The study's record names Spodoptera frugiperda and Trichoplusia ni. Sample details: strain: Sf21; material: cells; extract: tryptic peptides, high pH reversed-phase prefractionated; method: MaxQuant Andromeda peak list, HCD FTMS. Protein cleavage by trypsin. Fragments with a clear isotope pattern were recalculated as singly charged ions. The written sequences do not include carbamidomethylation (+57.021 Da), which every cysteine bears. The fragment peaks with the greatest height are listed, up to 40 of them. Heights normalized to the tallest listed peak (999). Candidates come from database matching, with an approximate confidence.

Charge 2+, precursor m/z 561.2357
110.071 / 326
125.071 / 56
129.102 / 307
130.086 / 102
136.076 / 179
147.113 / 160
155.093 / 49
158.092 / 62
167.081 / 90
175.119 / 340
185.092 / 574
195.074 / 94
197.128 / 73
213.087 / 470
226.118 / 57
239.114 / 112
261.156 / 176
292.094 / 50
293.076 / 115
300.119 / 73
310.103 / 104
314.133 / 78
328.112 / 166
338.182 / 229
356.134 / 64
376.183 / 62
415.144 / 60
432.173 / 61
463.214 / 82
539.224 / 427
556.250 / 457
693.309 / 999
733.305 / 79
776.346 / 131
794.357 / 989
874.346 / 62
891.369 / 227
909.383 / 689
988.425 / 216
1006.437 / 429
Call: DPDTHW[+31.9898]YR (very likely, 90%)
Formula: C49H64N14O17
Calculated monoisotopic mass: 1120.4574 Da
Error: -0.5 ppm
Cleavages seen: 7 of 7
Stretches of unproven order: none
Interpreted peaks: 693.31 y4 | 794.36 y5 | 909.38 y6 | 185.09 a2 | 213.09 b2 | 556.25 y3 | 1006.44 y7 | 539.22 y3-NH3 | 175.12 y1 | 110.07 imm H | 338.18 y2 | 891.37 y6-H2O | 988.43 y7-H2O | 136.08 imm Y | 328.11 b3 | 776.35 y5-H2O | 239.11 internal TH | 310.10 b3-H2O | 195.07 b2-H2O | 314.13 internal PDT | 300.12 a3 | 356.13 internal HW[+31.9898] | 158.09 y1-NH3